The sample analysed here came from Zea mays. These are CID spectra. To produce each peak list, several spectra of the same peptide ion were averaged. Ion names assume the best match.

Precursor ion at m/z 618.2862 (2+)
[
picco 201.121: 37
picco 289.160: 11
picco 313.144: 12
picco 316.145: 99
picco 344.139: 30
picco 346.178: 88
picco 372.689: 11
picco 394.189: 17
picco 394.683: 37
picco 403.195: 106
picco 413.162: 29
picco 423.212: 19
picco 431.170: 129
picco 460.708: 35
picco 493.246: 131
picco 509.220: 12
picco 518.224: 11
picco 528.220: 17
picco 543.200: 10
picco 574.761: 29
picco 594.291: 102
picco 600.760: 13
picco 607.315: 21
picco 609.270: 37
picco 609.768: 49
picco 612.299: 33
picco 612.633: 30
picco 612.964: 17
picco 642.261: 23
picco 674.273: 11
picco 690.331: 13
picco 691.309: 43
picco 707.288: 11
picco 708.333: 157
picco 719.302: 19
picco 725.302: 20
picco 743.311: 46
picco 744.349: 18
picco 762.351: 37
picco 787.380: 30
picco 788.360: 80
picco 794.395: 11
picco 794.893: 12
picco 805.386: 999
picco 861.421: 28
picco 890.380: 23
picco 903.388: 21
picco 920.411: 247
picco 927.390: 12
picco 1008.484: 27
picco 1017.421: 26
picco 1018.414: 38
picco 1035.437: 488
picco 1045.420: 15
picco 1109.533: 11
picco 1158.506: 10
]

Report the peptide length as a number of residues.
Length: 11 residues.

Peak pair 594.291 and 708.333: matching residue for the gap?
The spacing of 114.042 matches asparagine (N), whose residue mass is 114.043.

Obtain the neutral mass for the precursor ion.
Result 1234.558 Da; calc: (m/z − 1.00728) × 2.

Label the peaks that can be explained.
* 289.16 = y2 +NR
* 346.18 = y3 +G
* 493.25 = y4 +F
* 594.29 = y5 +T
* 708.33 = y6 +N
* 805.39 = y7 +P
* 403.20 = y7(2+)
* 920.41 = y8 +D
* 460.71 = y8(2+)
* 1035.44 = y9 +D
* 518.22 = y9(2+)
* 574.76 = y10(2+) +L
* 201.12 = b2 +SL
* 316.15 = b3 +D
* 431.17 = b4 +D
* 528.22 = b5 +P
* 642.26 = b6 +N
* 743.31 = b7 +T
* 890.38 = b8 +F
* 690.33 = y6-18
* 691.31 = y6-17
* 787.38 = y7-18
* 788.36 = y7-17
* 394.19 = y7-18(2+)
* 394.68 = y7-17(2+)
* 903.39 = y8-17
* 1017.42 = y9-18
* 1018.41 = y9-17
* 509.22 = y9-18(2+)
* 413.16 = b4-18
* 725.30 = b7-18
* 609.27 = precursor-18(2+)
* 609.77 = precursor-17(2+)
* 313.14 = int PNT
* 344.14 = int LDD

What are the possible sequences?
SLDDPNTFGNR
Posterior probability: 99%

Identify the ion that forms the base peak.
m/z 805.386, ion y7, the last 7 residues (PNTFGNR), charge 1+.